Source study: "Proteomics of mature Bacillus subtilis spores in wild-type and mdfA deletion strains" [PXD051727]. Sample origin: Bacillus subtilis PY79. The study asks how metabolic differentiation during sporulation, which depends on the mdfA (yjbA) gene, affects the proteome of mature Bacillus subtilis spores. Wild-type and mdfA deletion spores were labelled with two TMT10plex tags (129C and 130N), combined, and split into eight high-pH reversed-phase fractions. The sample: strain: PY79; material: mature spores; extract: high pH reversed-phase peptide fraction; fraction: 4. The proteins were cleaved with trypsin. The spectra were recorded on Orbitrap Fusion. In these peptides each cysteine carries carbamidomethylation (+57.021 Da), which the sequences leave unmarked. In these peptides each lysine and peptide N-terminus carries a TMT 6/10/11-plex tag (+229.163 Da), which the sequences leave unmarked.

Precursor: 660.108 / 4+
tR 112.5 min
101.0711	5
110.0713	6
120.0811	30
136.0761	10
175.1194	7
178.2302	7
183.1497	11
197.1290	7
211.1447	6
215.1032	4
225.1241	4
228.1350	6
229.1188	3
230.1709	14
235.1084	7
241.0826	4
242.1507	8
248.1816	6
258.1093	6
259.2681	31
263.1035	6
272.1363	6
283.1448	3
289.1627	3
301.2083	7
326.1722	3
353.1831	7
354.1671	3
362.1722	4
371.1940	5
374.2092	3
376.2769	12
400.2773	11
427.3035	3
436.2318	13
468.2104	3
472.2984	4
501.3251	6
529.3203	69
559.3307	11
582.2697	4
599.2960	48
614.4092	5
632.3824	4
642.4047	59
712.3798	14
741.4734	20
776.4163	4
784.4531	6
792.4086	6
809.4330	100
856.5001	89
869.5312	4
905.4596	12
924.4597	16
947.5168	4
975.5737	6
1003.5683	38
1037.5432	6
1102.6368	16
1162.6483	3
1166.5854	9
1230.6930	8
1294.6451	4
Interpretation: AVEIVDFVQLQEIDPIYFNR
Assignment confidence: confident, 99%
Mods: only the fixed ones
Chemical formula: C120[13C]4H190N27[15N]O35
Calculated mass: 2636.4053 Da
Share of listed intensity explained: 83%
From protein: Non-homologous end joining protein Ku (ku, O34859)
Residues: 107-126
Protein's organism: Bacillus subtilis
Residues the ladder does not order: none
Ions assigned:
m/z 101.07: immonium Q
m/z 120.08: immonium F
m/z 136.08: immonium Y
m/z 175.12: y1
m/z 183.15: PI-CO internal
m/z 211.14: PI internal
m/z 215.10: VD internal
m/z 228.14: VQ internal
m/z 229.12: VE internal
m/z 230.17: tag ion
m/z 235.11: DF-CO internal
m/z 242.15: QL internal
m/z 258.11: QE internal
m/z 263.10: DF internal
m/z 272.14: y2-NH3
m/z 289.16: y2
m/z 301.21: b1
m/z 326.17: IDP internal
m/z 353.18: LQE-H2O internal
m/z 362.17: VDF internal
m/z 371.19: LQE internal
m/z 374.21: PIY internal
m/z 400.28: b2
m/z 436.23: y3
m/z 501.33: a3
m/z 529.32: b3
m/z 582.27: y4-NH3
m/z 599.30: y4
m/z 614.41: a4
m/z 642.40: b4
m/z 712.38: y5
m/z 741.47: b5
m/z 792.41: y6-NH3
m/z 809.43: y6
m/z 856.50: b6
m/z 924.46: y7
m/z 975.57: a7
m/z 1003.57: b7
m/z 1037.54: y8
m/z 1102.64: b8
m/z 1166.59: y9
m/z 1230.69: b9
m/z 1294.65: y10